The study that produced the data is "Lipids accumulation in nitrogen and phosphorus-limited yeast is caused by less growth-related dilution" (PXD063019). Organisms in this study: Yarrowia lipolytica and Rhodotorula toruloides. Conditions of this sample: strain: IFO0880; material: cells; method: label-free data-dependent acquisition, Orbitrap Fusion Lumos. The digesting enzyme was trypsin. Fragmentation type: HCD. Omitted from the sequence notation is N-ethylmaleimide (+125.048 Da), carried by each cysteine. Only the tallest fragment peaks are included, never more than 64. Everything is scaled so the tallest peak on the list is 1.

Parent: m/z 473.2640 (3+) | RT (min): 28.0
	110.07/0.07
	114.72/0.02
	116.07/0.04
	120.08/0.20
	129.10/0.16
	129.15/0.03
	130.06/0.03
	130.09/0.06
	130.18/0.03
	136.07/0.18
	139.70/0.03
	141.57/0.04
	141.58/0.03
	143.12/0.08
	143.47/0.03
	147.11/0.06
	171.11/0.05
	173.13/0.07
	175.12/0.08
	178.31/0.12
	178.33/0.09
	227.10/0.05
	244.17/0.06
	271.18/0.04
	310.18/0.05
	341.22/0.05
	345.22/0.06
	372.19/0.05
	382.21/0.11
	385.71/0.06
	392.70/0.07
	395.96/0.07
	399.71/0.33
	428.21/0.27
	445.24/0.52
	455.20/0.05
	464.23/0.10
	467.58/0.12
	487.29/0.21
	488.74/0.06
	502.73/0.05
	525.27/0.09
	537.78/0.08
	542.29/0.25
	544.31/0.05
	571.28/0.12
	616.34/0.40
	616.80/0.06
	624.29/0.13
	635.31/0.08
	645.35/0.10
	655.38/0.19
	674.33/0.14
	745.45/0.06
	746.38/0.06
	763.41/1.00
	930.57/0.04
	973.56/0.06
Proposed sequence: KTTNPLFESRPK
Reliability: 0.99
Not ruled out: none
Modified residues: none | Calculated monoisotopic mass: 1416.7725 Da | Error: -1.6 ppm | Matched intensity: 57% | Bond coverage: 9 of 11 | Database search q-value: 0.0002 | Precursor neutral mass: 1416.770 Da | Residues whose order the peaks leave open: S9-R10
Ion assignments:
	110.07/0.07 = ?
	114.72/0.02 = ?
	116.07/0.04 = ?
	120.08/0.20 = Imm-F
	129.10/0.16 = y1-H2O
	129.15/0.03 = ?
	130.06/0.03 = ?
	130.09/0.06 = y1-NH3
	130.18/0.03 = ?
	136.07/0.18 = ?
	139.70/0.03 = ?
	141.57/0.04 = ?
	141.58/0.03 = ?
	143.12/0.08 = ?
	143.47/0.03 = ?
	147.11/0.06 = y1
	171.11/0.05 = ?
	173.13/0.07 = ?
	175.12/0.08 = ?
	178.31/0.12 = ?
	178.33/0.09 = ?
	227.10/0.05 = ?
	244.17/0.06 = y2
	271.18/0.04 = ?
	310.18/0.05 = ?
	341.22/0.05 = ?
	345.22/0.06 = ?
	372.19/0.05 = ?
	382.21/0.11 = y6²⁺
	385.71/0.06 = ?
	392.70/0.07 = ?
	395.96/0.07 = ?
	399.71/0.33 = ?
	428.21/0.27 = b4-NH3
	445.24/0.52 = b4
	455.20/0.05 = ?
	464.23/0.10 = ?
	467.58/0.12 = ?
	487.29/0.21 = y4
	488.74/0.06 = ?
	502.73/0.05 = ?
	525.27/0.09 = b5-NH3
	537.78/0.08 = ?
	542.29/0.25 = b5
	544.31/0.05 = y9²⁺
	571.28/0.12 = ?
	616.34/0.40 = y5
	616.80/0.06 = ?
	624.29/0.13 = ?
	635.31/0.08 = ?
	645.35/0.10 = y11²⁺
	655.38/0.19 = b6
	674.33/0.14 = ?
	745.45/0.06 = ?
	746.38/0.06 = y6-NH3
	763.41/1.00 = y6
	930.57/0.04 = ?
	973.56/0.06 = y8